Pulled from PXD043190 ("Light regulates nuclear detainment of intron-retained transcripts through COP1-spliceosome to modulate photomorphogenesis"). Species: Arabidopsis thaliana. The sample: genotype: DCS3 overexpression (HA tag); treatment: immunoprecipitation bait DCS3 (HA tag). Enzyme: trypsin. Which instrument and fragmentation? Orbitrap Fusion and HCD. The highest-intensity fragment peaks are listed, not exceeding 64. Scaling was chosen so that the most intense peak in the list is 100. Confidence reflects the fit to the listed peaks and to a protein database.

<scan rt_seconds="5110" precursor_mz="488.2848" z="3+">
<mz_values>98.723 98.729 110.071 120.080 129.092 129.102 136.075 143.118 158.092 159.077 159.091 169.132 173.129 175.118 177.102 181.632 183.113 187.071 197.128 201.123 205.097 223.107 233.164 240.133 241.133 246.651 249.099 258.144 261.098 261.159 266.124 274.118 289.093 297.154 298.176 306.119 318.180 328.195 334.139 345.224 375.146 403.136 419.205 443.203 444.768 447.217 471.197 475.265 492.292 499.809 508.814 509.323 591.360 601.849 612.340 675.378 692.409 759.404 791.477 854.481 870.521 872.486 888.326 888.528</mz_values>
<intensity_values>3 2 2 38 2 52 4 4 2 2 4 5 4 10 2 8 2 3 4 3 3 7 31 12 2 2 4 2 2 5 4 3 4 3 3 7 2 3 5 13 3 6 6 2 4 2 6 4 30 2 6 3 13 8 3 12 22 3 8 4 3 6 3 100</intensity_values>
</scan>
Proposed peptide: LFGEKPVTVFGIR 0.99
Modified residues: none
Elemental formula: C70H111N17O17
Calculated monoisotopic mass: 1461.8344 Da
Error: -1.2 ppm
Matched intensity: 72%
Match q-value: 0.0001
Peptide ends: one end was not made by the enzyme
Stretches of unproven order: G11-I12
Peak annotations:
| m/z | ion |
|---|---|
| 120.080 | Imm-F |
| 158.092 | y1-NH3+ |
| 159.077 | GE-CO internal |
| 169.132 | PV-CO internal |
| 173.129 | VT-CO internal |
| 175.118 | y1+ |
| 177.102 | FG-CO internal |
| 183.113 | VT-H2O internal |
| 187.071 | GE internal |
| 197.128 | PV internal |
| 201.123 | VT internal |
| 205.097 | FG internal |
| 233.164 | a2+ |
| 240.133 | EK-H2O internal |
| 246.651 | y4++ |
| 258.144 | EK internal |
| 261.159 | b2+ |
| 298.176 | PVT internal |
| 318.180 | b3+ |
| 328.195 | y3-NH3+ |
| 334.139 | FGE internal |
| 345.224 | y3+ |
| 444.768 | y8++ |
| 475.265 | y4-NH3+ |
| 492.292 | y4+ |
| 499.809 | y9-H2O++ |
| 508.814 | y9++ |
| 591.360 | y5+ |
| 601.849 | y11++ |
| 675.378 | y12++ |
| 692.409 | y6+ |
| 791.477 | y7+ |
| 854.481 | b8-H2O+ |
| 870.521 | y8-H2O+ |
| 872.486 | b8+ |
| 888.528 | y8+ |